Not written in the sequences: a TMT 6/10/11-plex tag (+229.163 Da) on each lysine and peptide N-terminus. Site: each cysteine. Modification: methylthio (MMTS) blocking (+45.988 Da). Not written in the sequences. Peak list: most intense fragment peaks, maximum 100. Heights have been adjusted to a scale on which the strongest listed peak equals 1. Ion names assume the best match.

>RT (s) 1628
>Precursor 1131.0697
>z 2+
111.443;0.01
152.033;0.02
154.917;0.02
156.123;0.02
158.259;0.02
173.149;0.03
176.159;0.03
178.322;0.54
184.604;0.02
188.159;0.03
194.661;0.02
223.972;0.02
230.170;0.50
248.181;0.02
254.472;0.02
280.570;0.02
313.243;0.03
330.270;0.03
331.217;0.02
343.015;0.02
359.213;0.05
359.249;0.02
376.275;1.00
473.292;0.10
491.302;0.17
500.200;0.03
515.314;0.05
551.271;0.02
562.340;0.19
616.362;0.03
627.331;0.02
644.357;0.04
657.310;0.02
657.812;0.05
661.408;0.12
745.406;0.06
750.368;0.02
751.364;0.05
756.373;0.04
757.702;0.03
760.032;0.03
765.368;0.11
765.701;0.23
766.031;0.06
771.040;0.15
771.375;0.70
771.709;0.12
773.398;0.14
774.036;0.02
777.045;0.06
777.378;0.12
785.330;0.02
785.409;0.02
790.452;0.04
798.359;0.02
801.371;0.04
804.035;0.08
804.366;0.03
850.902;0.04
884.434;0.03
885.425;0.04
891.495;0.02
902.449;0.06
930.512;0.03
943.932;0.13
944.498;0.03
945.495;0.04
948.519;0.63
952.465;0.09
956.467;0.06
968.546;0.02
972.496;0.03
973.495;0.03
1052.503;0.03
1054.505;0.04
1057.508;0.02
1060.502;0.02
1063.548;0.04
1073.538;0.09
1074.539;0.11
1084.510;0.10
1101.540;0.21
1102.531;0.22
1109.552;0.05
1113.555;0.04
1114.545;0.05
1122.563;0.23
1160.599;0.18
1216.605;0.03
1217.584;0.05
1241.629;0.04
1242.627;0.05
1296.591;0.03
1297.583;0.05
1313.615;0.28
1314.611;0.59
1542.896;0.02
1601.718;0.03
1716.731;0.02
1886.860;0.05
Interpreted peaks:
  376.28 y1 +K
  491.30 y2 +D
  562.34 y3 +A
  661.41 y4 +V
  790.45 y5 +E
  891.50 y6 +T
  948.52 y7 +G
  1063.55 y8 +D
  1160.60 y9 +P
  359.21 b1 +Q[Deamidated]
  515.31 b2 +R
  644.36 b3 +E
  773.40 b4 +E
  972.50 b6 +QA
  1101.54 b7 +E
  1313.62 b9 +PD
  657.31 b9 2+
  359.25 y1-NH3
  473.29 y2-H2O
  930.51 y7-H2O
  627.33 b3-NH3
  756.37 b4-NH3
  884.43 b5-NH3
  1084.51 b7-NH3
  1296.59 b9-NH3
  331.22 a1
  616.36 a3
  745.41 a4
  944.50 a6
  1073.54 a7
  1122.56 precursor-NH3 2+
  500.20 int. PDGTE
  230.17 intact tag
  945.50 a6 isotope
  973.50 b6 isotope
  1074.54 a7 isotope
Putative peptide: Q[Deamidated]REEQAEPDGTEVADK (0.98)
Elemental formula: C88[13C]8H155N23[15N]2O37; Theoretical neutral mass: 2260.1225 Da; Error: +1.0 ppm; Matched intensity: 50%; Bonds covered: 14 of 15

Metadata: The biological source of the sample is Mus musculus. Sample details: strain: C57BL/6J; material: quadriceps muscle; extract: TiO2 phosphopeptide enrichment (acetyl-lysine flow-through); sex: male; mixed groups: young, aged, aged + Corylin, pooled reference. The proteins had been digested by trypsin. The spectra were recorded on Orbitrap Fusion Lumos.